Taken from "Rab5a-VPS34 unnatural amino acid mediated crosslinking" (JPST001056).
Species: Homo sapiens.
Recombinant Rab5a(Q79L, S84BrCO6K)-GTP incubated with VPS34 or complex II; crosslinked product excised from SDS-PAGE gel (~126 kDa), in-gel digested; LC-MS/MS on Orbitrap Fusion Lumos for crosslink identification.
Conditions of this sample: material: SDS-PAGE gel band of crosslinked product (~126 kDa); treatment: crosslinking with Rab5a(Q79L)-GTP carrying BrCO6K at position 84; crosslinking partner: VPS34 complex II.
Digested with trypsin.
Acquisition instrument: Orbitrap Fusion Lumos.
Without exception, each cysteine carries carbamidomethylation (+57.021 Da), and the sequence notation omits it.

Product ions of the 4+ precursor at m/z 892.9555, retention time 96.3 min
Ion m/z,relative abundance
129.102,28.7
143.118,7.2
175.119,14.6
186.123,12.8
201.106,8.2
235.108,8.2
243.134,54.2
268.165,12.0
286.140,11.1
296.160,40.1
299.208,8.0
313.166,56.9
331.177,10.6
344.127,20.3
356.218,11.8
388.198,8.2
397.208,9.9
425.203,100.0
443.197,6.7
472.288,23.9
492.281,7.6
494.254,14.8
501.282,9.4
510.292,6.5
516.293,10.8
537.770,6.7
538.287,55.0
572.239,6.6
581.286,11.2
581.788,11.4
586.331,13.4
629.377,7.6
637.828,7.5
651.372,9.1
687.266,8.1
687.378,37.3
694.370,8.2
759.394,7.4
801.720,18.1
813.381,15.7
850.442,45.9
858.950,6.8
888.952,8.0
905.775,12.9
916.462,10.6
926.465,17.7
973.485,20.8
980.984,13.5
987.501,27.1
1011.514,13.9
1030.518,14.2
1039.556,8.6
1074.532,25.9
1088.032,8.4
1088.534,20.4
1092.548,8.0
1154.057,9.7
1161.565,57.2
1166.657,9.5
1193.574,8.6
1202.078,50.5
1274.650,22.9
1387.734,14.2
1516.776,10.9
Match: [-17.0265]-QALELLGKWKPM[+15.9949]DVEDSLELLSSHYTNPTVR
Est. probability: 65%
Alternative assignments: [-17.0265]-QALELLGKW[+15.9949]KPMDVEDSLELLSSHYTNPTVR, 30%
Source protein: Phosphatidylinositol 3-kinase catalytic subunit type 3 (PIK3C3, Q8NEB9)
Neutral mass: 3567.793 Da
Ion assignments, taking the likeliest candidate: 175.119: y1 | 186.123: int GK | 243.134: int LE | 268.165: a3 | 296.160: b3 | 299.208: int LGK | 356.218: int LEL | 397.208: a4 | 425.203: b4 | 472.288: y4 | 494.254: y8^2+ | 510.292: a5 | 537.770: y9^2+ | 538.287: b5 | 581.286: y10^2+ | 581.788: y10^2+ isotope | 586.331: y5 | 637.828: y11^2+ | 651.372: b6 | 687.378: y6 | 694.370: y12^2+ | 850.442: y7 | 858.950: y15^2+ | 916.462: y16^2+ | 973.485: y25^3+ | 980.984: y17^2+ | 987.501: y8 | 1030.518: y18^2+ | 1074.532: y9 | 1088.032: y19^2+ | 1088.534: y19^2+ isotope | 1161.565: y10 | 1274.650: y11 | 1387.734: y12 | 1516.776: y13